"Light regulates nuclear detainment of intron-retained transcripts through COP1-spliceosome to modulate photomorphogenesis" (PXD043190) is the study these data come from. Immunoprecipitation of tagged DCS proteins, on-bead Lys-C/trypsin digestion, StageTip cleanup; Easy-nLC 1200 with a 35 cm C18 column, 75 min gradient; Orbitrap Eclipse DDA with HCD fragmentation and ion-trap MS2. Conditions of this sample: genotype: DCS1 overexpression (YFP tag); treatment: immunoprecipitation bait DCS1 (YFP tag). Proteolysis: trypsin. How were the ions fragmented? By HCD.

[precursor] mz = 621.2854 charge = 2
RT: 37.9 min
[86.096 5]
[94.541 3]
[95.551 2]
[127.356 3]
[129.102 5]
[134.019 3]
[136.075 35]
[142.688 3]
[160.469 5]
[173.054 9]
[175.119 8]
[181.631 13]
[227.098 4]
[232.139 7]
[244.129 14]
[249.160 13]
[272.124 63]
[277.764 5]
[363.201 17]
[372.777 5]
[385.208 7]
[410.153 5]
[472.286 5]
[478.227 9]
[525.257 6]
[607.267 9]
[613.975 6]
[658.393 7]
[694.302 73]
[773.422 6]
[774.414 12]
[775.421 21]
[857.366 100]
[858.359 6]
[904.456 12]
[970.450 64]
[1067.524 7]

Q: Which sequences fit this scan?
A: DGVLYSEDTSR (prob. 0.99)

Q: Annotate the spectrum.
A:
175.119	y1
363.201	y3
478.227	y4
607.267	y5
694.302	y6
857.366	y7
970.450	y8
173.054	b2
272.124	b3
385.208	b4
244.129	a3
86.096	imm L/I
136.075	imm Y

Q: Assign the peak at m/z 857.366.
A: m/z 857.366 is y7: the last 7 residues (YSEDTSR), charge 1+.